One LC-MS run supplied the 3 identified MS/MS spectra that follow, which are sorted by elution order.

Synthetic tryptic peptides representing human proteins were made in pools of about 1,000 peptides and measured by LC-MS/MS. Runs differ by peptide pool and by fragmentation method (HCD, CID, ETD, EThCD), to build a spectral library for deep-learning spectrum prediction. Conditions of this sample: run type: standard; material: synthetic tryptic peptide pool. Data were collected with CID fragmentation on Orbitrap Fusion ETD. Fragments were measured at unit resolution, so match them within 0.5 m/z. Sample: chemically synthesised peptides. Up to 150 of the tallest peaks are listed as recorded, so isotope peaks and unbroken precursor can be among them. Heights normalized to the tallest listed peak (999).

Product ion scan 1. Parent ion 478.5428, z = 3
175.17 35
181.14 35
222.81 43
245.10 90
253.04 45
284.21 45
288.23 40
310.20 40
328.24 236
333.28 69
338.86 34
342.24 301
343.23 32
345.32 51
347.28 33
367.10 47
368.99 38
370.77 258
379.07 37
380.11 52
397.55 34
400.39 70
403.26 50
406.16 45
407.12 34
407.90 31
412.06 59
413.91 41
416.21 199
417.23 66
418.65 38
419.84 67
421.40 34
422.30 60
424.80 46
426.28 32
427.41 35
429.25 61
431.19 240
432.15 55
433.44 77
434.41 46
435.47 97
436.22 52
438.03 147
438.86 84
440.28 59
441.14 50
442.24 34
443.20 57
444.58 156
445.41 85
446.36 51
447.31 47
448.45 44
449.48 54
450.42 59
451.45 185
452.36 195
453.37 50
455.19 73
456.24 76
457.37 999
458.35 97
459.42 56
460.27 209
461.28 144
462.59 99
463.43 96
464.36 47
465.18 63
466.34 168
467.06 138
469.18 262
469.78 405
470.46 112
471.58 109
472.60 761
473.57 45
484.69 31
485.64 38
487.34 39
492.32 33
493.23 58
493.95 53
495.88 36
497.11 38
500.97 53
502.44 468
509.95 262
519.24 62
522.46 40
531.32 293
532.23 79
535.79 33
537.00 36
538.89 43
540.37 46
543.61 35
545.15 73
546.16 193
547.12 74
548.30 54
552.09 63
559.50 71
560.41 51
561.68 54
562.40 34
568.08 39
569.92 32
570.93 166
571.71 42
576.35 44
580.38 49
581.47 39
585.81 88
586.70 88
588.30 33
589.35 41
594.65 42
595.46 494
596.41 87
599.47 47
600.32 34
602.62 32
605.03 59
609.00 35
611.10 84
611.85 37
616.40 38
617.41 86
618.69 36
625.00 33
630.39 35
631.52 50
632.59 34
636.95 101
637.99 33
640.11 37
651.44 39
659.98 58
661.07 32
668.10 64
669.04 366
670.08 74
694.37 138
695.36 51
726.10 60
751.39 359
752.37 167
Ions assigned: 175.17 y1, 416.21 y4, 531.32 y5, 694.37 y6, 751.39 y7, 502.44 y9++, 595.46 y11++, 669.04 y12++, 245.10 b2, 431.19 b4, 546.16 b5, 342.24 b6++, 370.77 b7++, 452.36 b8++, 509.95 b9++, 328.24 y3-NH3, 472.60 parent-H2O+++, 417.23 y4 M+1, 432.15 b4 M+1, 532.23 y5 M+1, 547.12 b5 M+1, 695.36 y6 M+1, 752.37 y7 M+1
Best candidate: PM[Oxidation]ADDHGYDAVAR
Estimated confidence: 99%
Cleavages seen: 9 of 12
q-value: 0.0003

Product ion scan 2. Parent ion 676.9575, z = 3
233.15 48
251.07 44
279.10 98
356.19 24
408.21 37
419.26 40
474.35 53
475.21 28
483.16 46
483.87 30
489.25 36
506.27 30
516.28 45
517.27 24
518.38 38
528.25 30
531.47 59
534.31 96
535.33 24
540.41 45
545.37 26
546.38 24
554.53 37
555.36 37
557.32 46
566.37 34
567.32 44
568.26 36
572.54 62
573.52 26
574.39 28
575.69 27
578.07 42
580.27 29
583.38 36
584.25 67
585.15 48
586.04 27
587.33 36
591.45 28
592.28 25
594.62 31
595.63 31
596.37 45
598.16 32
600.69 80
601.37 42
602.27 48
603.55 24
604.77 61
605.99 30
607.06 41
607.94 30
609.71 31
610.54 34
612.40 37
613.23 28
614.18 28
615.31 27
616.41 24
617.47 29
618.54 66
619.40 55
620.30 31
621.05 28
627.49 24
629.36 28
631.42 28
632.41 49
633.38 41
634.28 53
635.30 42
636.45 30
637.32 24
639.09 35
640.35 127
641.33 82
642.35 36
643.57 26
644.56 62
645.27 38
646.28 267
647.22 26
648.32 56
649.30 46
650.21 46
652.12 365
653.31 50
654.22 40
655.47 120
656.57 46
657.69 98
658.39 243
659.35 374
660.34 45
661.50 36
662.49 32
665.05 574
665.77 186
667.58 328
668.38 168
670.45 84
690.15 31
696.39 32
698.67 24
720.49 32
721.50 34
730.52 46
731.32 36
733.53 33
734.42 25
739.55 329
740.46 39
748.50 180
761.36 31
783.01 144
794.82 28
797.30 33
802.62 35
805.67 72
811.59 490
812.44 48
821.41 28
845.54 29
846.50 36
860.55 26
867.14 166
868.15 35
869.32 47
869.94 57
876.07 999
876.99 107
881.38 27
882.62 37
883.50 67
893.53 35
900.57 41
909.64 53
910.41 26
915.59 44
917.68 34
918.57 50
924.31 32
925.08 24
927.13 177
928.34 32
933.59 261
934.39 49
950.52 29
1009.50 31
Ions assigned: 657.69 y11++, 783.01 y13++, 811.59 y14++, 876.07 y15++, 933.59 y16++, 279.10 b2, 408.21 b3, 534.31 b5-H2O, 739.55 y12++ or y6, 867.14 y15-H2O++ or y7, 535.33 b5-H2O M+1
Best candidate: YDEGSYTC[Carbamidomethyl]SVQTQHEPK
Estimated confidence: 99%
Cleavages seen: 5 of 16
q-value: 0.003

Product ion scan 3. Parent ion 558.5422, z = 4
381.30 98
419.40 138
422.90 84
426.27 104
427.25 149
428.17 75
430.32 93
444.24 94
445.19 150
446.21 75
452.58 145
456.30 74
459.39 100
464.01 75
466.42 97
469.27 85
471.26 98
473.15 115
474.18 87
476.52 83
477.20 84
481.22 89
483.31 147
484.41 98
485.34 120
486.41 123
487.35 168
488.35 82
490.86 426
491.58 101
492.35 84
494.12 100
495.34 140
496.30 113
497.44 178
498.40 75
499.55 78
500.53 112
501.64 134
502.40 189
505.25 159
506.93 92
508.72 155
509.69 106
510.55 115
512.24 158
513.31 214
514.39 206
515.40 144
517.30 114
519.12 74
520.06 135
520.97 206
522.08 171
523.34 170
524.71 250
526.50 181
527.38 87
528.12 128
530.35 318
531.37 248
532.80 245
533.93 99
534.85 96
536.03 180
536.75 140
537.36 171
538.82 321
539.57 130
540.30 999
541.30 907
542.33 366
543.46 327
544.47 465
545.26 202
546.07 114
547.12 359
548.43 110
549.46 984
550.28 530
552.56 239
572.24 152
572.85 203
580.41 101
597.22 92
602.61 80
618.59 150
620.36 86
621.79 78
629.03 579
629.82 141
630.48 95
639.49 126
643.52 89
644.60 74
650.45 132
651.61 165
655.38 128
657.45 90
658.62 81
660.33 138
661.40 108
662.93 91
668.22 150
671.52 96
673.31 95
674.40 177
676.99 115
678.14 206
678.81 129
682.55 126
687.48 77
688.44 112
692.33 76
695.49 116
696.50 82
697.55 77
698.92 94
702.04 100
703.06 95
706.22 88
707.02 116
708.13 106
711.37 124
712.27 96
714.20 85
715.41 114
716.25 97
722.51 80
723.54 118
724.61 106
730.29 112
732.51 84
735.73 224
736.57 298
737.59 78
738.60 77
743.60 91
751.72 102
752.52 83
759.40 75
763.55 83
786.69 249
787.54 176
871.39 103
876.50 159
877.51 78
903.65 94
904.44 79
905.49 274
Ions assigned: 673.31 y6, 629.03 y11++, 426.27 b4, 513.31 b5, 660.33 b6, 876.50 b8, 877.51 b8 M+1
Best candidate: PSIQSFTDVIGHYISGERPK
Estimated confidence: 99%
Cleavages seen: 6 of 19
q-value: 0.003